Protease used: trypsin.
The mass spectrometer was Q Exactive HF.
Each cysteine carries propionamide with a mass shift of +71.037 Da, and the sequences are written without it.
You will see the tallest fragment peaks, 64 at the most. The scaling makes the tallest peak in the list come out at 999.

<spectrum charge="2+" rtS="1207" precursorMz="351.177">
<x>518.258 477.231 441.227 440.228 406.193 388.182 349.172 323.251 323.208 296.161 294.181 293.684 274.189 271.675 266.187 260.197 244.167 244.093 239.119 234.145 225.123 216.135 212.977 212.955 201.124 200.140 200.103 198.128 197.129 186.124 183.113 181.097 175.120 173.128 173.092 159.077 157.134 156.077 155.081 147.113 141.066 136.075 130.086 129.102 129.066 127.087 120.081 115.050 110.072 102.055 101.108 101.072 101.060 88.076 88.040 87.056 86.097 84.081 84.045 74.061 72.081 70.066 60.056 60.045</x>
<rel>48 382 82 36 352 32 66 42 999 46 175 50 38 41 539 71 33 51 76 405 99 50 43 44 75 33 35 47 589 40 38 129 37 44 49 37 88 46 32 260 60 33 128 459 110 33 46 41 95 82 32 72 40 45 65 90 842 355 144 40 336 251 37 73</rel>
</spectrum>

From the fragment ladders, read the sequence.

The precursor sits at m/z 351.177 with charge 2+, so the neutral mass is 700.339 Da.

The y series is read from the C-terminus and starts from water plus a proton (19.018):
y1 147.113: +128.095 = K
y2 234.145: +87.032 = S
y3 349.172: +115.027 = D
y4 406.193: +57.021 = G
y5 477.231: +71.038 = A
How far from the last y ion to MH+? 224.12 = residues left unassigned

Reading the b ions from the N-terminus, with a proton (1.007) as the start:
b(n) 225.123: +224.116 = residues left unassigned
b(n) 296.161: +71.038 = A

Combined: [224.116 Da]AGDSK. These steps give only the mass of each gap.

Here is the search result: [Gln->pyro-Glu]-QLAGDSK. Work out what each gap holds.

The gap of 224.116 is [Gln->pyro-Glu]-QL, calculated 224.116.
Its calculated mass is 700.339 Da, and the precursor gives 700.339.

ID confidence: firm, 99%
Labelled peaks: 60.045 -> immonium S | 84.045 -> a1 | 84.081 -> immonium K-NH3 | 86.097 -> immonium L/I | 88.040 -> immonium D | 101.072 -> immonium Q | 101.108 -> immonium K | 129.102 -> y1-H2O | 130.086 -> y1-NH3 | 147.113 -> y1 | 197.129 -> a2 | 216.135 -> y2-H2O | 225.123 -> b2 | 234.145 -> y2 | 239.119 -> y5^2 | 244.093 -> int AGD | 296.161 -> b3 | 349.172 -> y3 | 388.182 -> y4-H2O | 406.193 -> y4 | 477.231 -> y5